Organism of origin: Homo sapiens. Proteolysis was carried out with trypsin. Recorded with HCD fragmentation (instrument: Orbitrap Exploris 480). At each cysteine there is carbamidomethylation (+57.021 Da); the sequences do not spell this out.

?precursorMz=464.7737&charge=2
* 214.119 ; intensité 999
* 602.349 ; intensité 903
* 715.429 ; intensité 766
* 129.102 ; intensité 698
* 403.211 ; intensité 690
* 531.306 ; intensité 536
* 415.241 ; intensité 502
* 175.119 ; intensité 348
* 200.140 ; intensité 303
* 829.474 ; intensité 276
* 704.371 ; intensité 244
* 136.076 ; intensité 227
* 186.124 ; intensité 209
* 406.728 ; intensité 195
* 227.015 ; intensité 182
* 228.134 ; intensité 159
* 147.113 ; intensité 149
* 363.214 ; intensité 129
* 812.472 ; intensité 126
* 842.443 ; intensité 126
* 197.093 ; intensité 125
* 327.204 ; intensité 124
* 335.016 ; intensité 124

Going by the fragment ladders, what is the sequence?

The precursor at m/z 464.7737 with charge 2+ has a neutral mass of 927.533 Da.

We read the y series from the C-terminus, starting from water plus a proton (19.018):
y1 175.119: +156.101 = R
y3 403.211: +228.092 = a gap that may be D + L/I, or E + V, or M + P, or N + N (this step gives no order)
y4 531.306: +128.095 = K
y5 602.349: +71.043 = A
y6 715.429: +113.080 = L/I
y7 829.474: +114.045 = N
From the last y ion up to MH+: 99.07 = V

Beginning at a proton (1.007), read the b ions from the N-terminus:
b2 214.119: +213.112 = a gap that may be G + R, or N + V (this step gives no order)
b3 327.204: +113.085 = L/I

Partial sequence: VNLAK<228.092>R. Mass does not tell L from I, so L stands for either.

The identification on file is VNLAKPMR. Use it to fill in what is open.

228.092: PM, 228.093 by calculation
Calculated mass 927.532 Da; observed 927.533 Da.

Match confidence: 0.99
Peak identities:
175.119: y1
403.211: y3
531.306: y4
602.349: y5
715.429: y6
829.474: y7
415.241: y7(2+)
214.119: b2
327.204: b3
406.728: y7-17(2+)
197.093: b2-17
186.124: a2
200.140: int(AK)
228.134: int(NL)